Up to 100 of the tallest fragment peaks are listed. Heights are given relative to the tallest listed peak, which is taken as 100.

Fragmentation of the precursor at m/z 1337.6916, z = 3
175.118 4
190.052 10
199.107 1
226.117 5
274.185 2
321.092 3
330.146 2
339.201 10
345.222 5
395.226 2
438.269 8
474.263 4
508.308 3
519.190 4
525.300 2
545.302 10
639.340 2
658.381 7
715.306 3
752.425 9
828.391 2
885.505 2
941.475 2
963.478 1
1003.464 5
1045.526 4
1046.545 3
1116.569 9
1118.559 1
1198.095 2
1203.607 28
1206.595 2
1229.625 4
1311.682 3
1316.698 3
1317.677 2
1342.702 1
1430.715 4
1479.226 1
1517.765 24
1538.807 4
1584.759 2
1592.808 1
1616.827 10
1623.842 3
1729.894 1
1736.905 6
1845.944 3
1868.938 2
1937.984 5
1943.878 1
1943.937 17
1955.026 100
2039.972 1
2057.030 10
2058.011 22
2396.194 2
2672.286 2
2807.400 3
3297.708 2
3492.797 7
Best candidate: [+42.0106]-M[+15.9949]MPTPVILLKEGTDSSQGIPQLVSNISAC[+57.0215]QVIAEAVR
Certainty: 80%
Other possibilities: [+42.0106]-MM[+15.9949]PTPVILLKEGTDSSQGIPQLVSNISAC[+57.0215]QVIAEAVR, 20%
Same sequence; the site is what is uncertain.
Neutral mass: 4010.053 Da
Fragment matches, assuming the first: 175.12 -> y1; 190.05 -> b1; 199.11 -> internal PT; 226.12 -> internal PQ; 274.19 -> y2; 321.09 -> b2; 330.15 -> internal MPT; 339.20 -> internal IPQ; 345.22 -> y3; 395.23 -> internal PTPV; 438.27 -> internal PQLV; 474.26 -> y4; 508.31 -> internal PTPVI; 519.19 -> b4; 525.30 -> internal PQLVS; 545.30 -> y5; 639.34 -> internal PQLVSN; 658.38 -> y6; 715.31 -> b6; 828.39 -> b7; 885.51 -> y8; 941.48 -> b8; 963.48 -> b18-H2O^2; 1045.53 -> y9; 1116.57 -> y10; 1198.10 -> b22^2; 1203.61 -> y11; 1311.68 -> b11; 1316.70 -> y12; 1430.72 -> y13; 1479.23 -> y28^2; 1517.77 -> y14; 1584.76 -> b14; 1616.83 -> y15; 1729.89 -> y16; 1845.94 -> y35^2; 1937.98 -> y18-NH3; 1943.94 -> b18; 1955.03 -> y18; 2039.97 -> b19-NH3; 2057.03 -> b19; 3492.80 -> y33

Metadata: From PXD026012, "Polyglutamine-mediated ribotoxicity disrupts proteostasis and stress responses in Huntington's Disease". Species listed for the study: Homo sapiens and Mus musculus. Conditions of this sample: method: HCD, Orbitrap MS/MS peak list (MaxQuant). Enzyme: trypsin. Note that fragments of known charge are reported as if singly charged.